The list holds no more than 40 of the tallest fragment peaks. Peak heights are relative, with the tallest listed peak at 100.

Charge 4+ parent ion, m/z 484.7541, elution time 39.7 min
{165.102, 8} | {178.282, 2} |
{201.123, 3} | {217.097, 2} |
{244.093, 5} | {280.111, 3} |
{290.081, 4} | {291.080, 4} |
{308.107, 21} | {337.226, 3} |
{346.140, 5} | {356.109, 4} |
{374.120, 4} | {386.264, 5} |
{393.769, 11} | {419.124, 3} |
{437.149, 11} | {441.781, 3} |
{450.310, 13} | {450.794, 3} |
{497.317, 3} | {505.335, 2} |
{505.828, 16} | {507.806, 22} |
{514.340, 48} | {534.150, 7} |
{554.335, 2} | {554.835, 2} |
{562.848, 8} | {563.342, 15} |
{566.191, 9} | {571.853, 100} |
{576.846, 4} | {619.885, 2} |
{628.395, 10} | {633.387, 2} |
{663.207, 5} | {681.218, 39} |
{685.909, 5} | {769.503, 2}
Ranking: {"FC[+57.0215]EEDIDQILLRRTK": "99%"}
PTMs: carbamidomethylation on C2; Chemical formula: C83H138N24O27S; Theoretical neutral mass: 1934.9884 Da; Precursor error: -0.6 ppm; Matched intensity: 83%; Cleavages seen: 9 of 14
Assignments:
{165.102, 8} ? | {178.282, 2} ? |
{201.123, 3} ? | {217.097, 2} ? |
{244.093, 5} internal DQ | {280.111, 3} a2 |
{290.081, 4} internal C[+57.0215]E | {291.080, 4} ? |
{308.107, 21} b2 | {337.226, 3} y5^2 |
{346.140, 5} ? | {356.109, 4} internal EED-H2O |
{374.120, 4} internal EED | {386.264, 5} ? |
{393.769, 11} y6^2 | {419.124, 3} internal C[+57.0215]EE |
{437.149, 11} b3 | {441.781, 3} ? |
{450.310, 13} y7^2 | {450.794, 3} ? |
{497.317, 3} ? | {505.335, 2} y8-H2O^2 |
{505.828, 16} y8-NH3^2 | {507.806, 22} ? |
{514.340, 48} y8^2 | {534.150, 7} internal C[+57.0215]EED |
{554.335, 2} ? | {554.835, 2} ? |
{562.848, 8} y9-H2O^2 | {563.342, 15} y9-NH3^2 |
{566.191, 9} b4 | {571.853, 100} y9^2 |
{576.846, 4} ? | {619.885, 2} y10-NH3^2 |
{628.395, 10} y10^2 | {633.387, 2} ? |
{663.207, 5} b5-H2O | {681.218, 39} b5 |
{685.909, 5} y11^2 | {769.503, 2} y6-NH3

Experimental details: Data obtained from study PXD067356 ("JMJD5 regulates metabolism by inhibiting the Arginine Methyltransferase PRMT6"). The study covers Homo sapiens and Mus musculus. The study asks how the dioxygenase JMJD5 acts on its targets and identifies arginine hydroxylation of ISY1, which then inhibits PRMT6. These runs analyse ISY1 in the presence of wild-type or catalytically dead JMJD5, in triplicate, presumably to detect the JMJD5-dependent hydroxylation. Recorded for this sample: genotype: JMJD5 catalytically dead mutant. Proteolysis was carried out with trypsin. Precursors were fragmented using HCD; instrument: Orbitrap Fusion Lumos.